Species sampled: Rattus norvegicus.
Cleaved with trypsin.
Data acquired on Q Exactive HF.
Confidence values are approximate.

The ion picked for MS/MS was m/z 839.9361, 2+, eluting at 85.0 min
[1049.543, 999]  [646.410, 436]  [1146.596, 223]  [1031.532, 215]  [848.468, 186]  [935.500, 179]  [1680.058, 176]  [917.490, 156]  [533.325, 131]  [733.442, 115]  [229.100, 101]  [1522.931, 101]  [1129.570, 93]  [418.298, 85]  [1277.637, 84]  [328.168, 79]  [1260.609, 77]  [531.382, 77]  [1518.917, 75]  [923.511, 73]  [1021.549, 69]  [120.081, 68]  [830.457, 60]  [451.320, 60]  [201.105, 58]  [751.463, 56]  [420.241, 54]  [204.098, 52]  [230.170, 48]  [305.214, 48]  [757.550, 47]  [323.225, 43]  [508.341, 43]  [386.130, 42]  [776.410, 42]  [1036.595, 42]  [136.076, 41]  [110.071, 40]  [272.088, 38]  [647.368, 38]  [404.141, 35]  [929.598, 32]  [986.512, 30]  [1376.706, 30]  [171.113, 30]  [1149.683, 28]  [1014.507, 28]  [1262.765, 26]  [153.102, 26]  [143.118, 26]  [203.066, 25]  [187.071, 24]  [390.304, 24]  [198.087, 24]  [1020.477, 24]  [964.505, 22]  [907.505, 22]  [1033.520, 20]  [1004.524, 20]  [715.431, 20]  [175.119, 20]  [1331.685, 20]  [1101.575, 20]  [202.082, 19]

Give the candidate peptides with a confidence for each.
[+304.2071]-DLISDSNPMVVAN, probability 99%

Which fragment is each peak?
  204.098 y2
  420.241 b1
  533.325 b2
  646.410 b3
  733.442 b4
  848.468 b5
  935.500 b6
  1049.543 b7
  1146.596 b8
  1277.637 b9
  1376.706 b10
  187.071 y2-NH3
  715.431 b4-H2O
  830.457 b5-H2O
  917.490 b6-H2O
  1031.532 b7-H2O
  1129.570 b8-NH3
  1260.609 b9-NH3
  907.505 a6
  1021.549 a7
  143.118 int. VA-CO
  171.113 int. VA
  201.105 int. PM-CO
  202.082 int. SN
  203.066 int. SD
  229.100 int. PM
  328.168 int. PMV
  404.141 int. SDSN
  305.214 intact tag

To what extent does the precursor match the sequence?
The error is +0.5 ppm, given a calculated m/z of 839.9357.

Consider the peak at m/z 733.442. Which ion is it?
The peak at m/z 733.442 is the ion b4, which here means the first 4 residues (DLIS), charge 1+.